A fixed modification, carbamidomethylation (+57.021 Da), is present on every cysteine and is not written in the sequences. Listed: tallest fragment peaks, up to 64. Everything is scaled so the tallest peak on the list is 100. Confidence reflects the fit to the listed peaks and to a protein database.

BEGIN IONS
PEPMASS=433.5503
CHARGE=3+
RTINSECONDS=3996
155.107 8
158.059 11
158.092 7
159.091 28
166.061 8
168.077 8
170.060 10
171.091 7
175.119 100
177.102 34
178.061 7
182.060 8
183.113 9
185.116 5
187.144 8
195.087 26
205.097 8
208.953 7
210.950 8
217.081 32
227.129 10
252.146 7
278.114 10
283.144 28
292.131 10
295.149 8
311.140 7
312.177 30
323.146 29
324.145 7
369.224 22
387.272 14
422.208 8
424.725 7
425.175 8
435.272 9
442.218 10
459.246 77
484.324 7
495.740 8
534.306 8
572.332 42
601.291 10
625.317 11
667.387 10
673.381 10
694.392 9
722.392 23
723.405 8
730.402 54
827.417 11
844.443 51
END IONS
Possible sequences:
* SGFYNGTIFHR - 0.99
Mods: none
Error: +6.7 ppm
Matched intensity: 56%
Backbone bonds with an ion: 8 of 10
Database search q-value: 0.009
Observed mass: 1297.629 Da
Residues whose order the peaks leave open: S1-F3
Fragment assignments:
158.09  y1-NH3
175.12  y1
177.10  int. GF-CO
205.10  int. GF
278.11  int. YN
283.14  int. FY-CO
292.13  b3
295.15  y2-NH3
311.14  int. FY
312.18  y2
442.22  y3-NH3
459.25  y3
495.74  y8-NH3²⁺
572.33  y4
673.38  y5
730.40  y6
827.42  y7-NH3
844.44  y7

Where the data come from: Sample: Nitrospira marina Nb-295. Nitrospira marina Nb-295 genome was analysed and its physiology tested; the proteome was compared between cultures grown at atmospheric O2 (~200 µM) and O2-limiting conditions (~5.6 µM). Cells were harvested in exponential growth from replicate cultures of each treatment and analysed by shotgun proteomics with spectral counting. Sample conditions: strain: Nb-295; material: cells. Digestion enzyme: trypsin. Instrument: Q Exactive.